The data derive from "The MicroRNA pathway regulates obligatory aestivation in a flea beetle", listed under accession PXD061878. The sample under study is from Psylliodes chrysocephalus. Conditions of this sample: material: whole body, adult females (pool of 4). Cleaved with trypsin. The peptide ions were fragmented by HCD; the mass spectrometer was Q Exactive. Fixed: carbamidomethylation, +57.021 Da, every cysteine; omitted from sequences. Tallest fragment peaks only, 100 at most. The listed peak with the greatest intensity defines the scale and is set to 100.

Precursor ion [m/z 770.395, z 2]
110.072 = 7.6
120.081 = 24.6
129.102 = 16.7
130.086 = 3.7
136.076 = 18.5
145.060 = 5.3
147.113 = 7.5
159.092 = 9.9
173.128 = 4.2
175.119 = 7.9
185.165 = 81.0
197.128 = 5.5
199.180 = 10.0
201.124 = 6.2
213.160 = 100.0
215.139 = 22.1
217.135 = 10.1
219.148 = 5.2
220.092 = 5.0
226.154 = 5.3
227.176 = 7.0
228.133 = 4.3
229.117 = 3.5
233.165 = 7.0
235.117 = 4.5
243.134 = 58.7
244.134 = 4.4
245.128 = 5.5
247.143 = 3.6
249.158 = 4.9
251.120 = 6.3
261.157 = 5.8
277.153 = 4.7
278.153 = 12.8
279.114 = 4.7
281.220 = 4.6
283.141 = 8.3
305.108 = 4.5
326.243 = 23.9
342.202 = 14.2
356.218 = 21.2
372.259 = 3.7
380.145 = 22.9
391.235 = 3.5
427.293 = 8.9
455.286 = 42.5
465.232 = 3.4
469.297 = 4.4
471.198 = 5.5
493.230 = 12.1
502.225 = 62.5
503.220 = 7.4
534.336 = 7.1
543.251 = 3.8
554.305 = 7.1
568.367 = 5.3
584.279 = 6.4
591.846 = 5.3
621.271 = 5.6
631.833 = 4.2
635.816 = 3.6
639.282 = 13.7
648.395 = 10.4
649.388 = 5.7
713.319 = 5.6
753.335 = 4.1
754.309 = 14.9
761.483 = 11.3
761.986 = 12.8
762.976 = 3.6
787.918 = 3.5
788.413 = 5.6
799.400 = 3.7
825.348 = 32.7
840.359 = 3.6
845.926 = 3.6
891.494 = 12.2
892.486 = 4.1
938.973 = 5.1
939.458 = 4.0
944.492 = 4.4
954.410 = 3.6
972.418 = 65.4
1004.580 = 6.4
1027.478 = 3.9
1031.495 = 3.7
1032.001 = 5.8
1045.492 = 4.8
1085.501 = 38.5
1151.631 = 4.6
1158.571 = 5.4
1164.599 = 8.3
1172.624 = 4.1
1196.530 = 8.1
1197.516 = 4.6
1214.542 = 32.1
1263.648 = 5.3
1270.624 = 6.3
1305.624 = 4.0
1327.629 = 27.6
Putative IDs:
* LVIEIFADHPGQSGG, confident, 99%
Molecular formula: C69H106N18O22; Monoisotopic mass: 1538.7729 Da; Intensity explained: 62%; Backbone bonds with an ion: 9 of 14; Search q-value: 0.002; Protein: Myosin heavy chain, muscle (PSYICH_LOCUS1747, A0A9P0CBR1); Order taken from the database: L1-V2, P10-Q12, S13-G15
Labelled peaks:
y3	220.092
y6	502.225
y7	639.282
y8	754.309
y9	825.348
y10	972.418
y11	1085.501
y11²⁺	543.251
y12	1214.542
y13	1327.629
b2	213.160
b3	326.243
b4	455.286
b5	568.367
y7-H2O	621.271
y10-H2O	954.410
y12-H2O	1196.530
y12-NH3	1197.516
a2	185.165
a4	427.293
SG internal	145.060
IE-CO internal	215.139
HP internal	235.117
IE internal	243.134
PGQ internal	283.141
VIE internal	342.202
IEI internal	356.218
FADH internal	471.198
imm H	110.072
imm F	120.081